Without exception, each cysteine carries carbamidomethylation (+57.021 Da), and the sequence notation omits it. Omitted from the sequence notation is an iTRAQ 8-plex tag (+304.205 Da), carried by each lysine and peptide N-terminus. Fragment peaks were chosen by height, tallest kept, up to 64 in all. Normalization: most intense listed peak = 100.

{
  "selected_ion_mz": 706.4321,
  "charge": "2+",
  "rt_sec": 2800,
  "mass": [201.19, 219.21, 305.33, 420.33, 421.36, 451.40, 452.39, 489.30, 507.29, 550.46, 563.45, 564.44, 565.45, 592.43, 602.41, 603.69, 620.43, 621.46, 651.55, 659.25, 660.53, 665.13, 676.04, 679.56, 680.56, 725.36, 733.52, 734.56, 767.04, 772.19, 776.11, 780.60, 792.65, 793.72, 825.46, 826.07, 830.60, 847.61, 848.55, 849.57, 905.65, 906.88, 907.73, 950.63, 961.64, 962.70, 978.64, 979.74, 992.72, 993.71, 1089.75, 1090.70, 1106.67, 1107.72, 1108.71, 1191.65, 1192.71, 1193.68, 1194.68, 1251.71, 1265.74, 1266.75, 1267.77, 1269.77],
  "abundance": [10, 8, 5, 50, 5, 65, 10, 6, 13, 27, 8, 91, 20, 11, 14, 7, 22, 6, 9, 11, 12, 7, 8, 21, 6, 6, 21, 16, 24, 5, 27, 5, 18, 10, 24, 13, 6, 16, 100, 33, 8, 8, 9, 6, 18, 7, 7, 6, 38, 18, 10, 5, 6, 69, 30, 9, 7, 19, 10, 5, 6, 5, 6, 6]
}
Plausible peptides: {"DSILDIK": 0.45, "DSLIDLK": 0.45, "DSLLDIK": 0.10}
Ions assigned, assuming the first:
m/z 848.55: b5
m/z 564.44: y2
m/z 451.40: y1
m/z 420.33: b1
m/z 992.72: y6
m/z 849.57: b5 iso1
m/z 620.43: b3
m/z 679.56: y3
m/z 733.52: b4
m/z 565.45: y2 iso1
m/z 993.71: y6 iso1
m/z 961.64: b6
m/z 792.65: y4
m/z 602.41: b3-H2O
m/z 507.29: b2
m/z 592.43: a3
m/z 452.39: y1 iso1
m/z 793.72: y4 iso1
m/z 905.65: y5
m/z 962.70: b6 iso1
m/z 621.46: b3 iso1
m/z 830.60: b5-H2O
m/z 680.56: y3 iso1
m/z 489.30: b2-H2O
m/z 421.36: b1 iso1

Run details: Material from Rattus rattus was analysed. Experimental condition: material: INS-1E insulinoma cells; strain: INS-1E. The protease used was trypsin. Note that the data were acquired on LTQ Orbitrap Velos with CID fragmentation. The fragment scans are low resolution (about ±0.5 m/z).